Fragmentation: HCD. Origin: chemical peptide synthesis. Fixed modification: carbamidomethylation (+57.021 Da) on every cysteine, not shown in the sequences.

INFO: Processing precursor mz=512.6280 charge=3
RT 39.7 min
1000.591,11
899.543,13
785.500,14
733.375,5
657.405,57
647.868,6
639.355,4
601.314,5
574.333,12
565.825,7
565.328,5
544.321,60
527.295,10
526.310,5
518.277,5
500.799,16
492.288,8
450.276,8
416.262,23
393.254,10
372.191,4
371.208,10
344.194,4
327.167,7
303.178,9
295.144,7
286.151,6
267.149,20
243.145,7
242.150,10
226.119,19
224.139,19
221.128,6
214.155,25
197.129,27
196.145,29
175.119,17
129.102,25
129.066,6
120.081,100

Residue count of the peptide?
Its length is 12 residues.

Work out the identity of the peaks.
175.119 -> y1, 303.178 -> y2, 416.262 -> y3, 544.321 -> y4, 657.405 -> y5, 785.500 -> y6, 393.254 -> y6++, 899.543 -> y7, 450.276 -> y7++, 1000.591 -> y8, 500.799 -> y8++, 574.333 -> y9++, 647.868 -> y10++, 242.150 -> b2, 286.151 -> y2-NH3, 526.310 -> y4-H2O, 527.295 -> y4-NH3, 492.288 -> y8-NH3++, 565.328 -> y9-H2O++, 565.825 -> y9-NH3++, 639.355 -> y10-NH3++, 224.139 -> b2-H2O, 371.208 -> b3-H2O, 372.191 -> b3-NH3, 518.277 -> b4-H2O, 214.155 -> a2, 243.145 -> NK internal, 267.149 -> FF-CO internal, 295.144 -> FF internal, 344.194 -> TNK internal, 120.081 -> F immonium

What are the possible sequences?
QLFFTNKLQLQR
Est. probability: 0.99

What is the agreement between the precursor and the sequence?
m/z calculated: 512.6279. Resulting error: +0.1 ppm.